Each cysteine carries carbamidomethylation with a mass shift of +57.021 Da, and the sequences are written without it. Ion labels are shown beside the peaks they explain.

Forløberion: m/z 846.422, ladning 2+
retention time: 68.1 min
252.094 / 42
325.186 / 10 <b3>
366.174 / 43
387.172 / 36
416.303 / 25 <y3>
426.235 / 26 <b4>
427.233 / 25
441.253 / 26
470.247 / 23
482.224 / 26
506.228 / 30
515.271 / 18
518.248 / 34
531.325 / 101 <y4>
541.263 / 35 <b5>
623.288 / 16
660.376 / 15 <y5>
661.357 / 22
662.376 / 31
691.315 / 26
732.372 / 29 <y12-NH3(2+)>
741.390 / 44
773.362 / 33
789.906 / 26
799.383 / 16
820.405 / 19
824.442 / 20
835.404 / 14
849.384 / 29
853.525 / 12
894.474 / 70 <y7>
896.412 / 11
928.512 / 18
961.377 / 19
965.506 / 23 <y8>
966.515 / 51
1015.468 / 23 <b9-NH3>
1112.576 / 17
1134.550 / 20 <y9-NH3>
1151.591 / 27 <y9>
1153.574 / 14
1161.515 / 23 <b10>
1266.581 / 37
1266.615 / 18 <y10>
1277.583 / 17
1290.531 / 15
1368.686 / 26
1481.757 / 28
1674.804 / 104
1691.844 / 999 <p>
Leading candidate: NPITDWAAYEDKLR (0.99)
Mods: none | Elemental formula: C76H114N20O24 | Explained intensity: 60% | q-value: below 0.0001 | Observed mass: 1690.829 Da

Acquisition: Taxon: Flavobacterium johnsoniae. Conditions of this sample: medium: CYE medium. Protease used: trypsin. Which instrument? timsTOF Pro.